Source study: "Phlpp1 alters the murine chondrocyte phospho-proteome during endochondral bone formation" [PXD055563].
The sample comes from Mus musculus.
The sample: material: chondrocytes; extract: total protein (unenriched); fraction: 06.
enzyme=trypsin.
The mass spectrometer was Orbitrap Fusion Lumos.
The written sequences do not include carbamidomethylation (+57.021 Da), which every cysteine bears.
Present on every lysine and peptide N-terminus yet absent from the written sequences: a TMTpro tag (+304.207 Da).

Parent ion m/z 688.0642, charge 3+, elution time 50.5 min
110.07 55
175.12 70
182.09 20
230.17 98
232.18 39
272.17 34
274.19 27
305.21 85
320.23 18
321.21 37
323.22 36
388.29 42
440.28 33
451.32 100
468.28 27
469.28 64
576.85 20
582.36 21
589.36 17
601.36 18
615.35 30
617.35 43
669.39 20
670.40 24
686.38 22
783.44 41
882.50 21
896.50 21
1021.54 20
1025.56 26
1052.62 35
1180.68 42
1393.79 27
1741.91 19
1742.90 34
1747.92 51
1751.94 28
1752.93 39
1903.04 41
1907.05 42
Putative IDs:
1) GKEEQVNSMK	0.99
PTMs: only the fixed ones; Matched intensity: 26%; Bonds covered: 6 of 9; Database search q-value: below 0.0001; Measured neutral mass: 2061.171 Da; Residues whose order the peaks leave open: G1-E4
Labelled peaks:
110.07 55 unknown
175.12 70 unknown
182.09 20 unknown
230.17 98 unknown
232.18 39 unknown
272.17 34 unknown
274.19 27 unknown
305.21 85 cleaved tag
320.23 18 unknown
321.21 37 unknown
323.22 36 unknown
388.29 42 unknown
440.28 33 unknown
451.32 100 y1
468.28 27 unknown
469.28 64 unknown
576.85 20 unknown
582.36 21 y2
589.36 17 unknown
601.36 18 unknown
615.35 30 unknown
617.35 43 unknown
669.39 20 y3
670.40 24 unknown
686.38 22 unknown
783.44 41 y4
882.50 21 y5
896.50 21 unknown
1021.54 20 unknown
1025.56 26 unknown
1052.62 35 b4
1180.68 42 b5
1393.79 27 b7
1741.91 19 unknown
1742.90 34 unknown
1747.92 51 unknown
1751.94 28 unknown
1752.93 39 unknown
1903.04 41 unknown
1907.05 42 unknown